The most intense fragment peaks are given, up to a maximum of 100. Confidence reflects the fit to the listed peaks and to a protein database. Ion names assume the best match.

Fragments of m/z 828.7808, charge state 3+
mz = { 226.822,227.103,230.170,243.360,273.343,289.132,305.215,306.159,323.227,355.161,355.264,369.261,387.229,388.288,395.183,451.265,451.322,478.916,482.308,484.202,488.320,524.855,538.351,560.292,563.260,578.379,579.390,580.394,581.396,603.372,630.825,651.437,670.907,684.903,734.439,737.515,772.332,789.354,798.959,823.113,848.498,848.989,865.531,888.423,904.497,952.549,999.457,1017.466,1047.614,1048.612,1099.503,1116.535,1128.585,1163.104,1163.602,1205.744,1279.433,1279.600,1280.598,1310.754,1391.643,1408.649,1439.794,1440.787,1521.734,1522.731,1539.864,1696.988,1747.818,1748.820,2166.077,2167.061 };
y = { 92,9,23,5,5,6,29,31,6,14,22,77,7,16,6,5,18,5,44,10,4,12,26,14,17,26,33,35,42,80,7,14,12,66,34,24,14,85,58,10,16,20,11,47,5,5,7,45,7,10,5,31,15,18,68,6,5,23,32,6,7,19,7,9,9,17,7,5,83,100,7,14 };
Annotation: y14 iso1 = 1748.820 | y6 = 789.354 | y14 = 1747.818 | b5^2+ = 603.372 | b1^2+ = 369.261 | b6^2+ = 684.903 | b8^2+ = 798.959 | y7 = 888.423 | y8 = 1017.466 | b3^2+ = 482.308 | b7^2+ = 734.439 | y10 iso1 = 1280.598 | y9 = 1116.535 | y2 = 306.159 | whole tag = 305.215 | b1 = 737.515 | y10 = 1279.600 | y11 = 1408.649 | y4 = 563.260 | b9^2+ = 848.498 | y6-17 = 772.332 | int(PEQ) = 355.161 | precursor-17^3+ = 823.113 | int(PEQE) = 484.202 | int(PE) = 227.103 | y12 = 1521.734 | y8-18 = 999.457 | y6^2+ = 395.183 | y2-17 = 289.132 | b5 = 1205.744 | y9-17 = 1099.503
Best match: [TMTpro]-K[TMTpro]PEIEYVEVPEQEMR (99%)
Theoretical neutral mass: 2483.3227 Da
Precursor error: -0.9 ppm
Intensity explained: 61%
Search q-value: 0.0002
Protein's organism: Bdellovibrio bacteriovorus
Order not shown by the fragments: P2-E3, P10-E11, Q12-E13, M14-R15

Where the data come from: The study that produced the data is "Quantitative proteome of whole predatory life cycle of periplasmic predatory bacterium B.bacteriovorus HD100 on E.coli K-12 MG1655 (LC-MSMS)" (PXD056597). This one is from Bdellovibrio bacteriovorus HD100. Conditions of this sample: strain: HD100 and K-12 MG1655; material: cell pellet; genotype: wild type; medium: Ca/HEPES buffer. Digestion: trypsin. Source instrument: Orbitrap Fusion Lumos.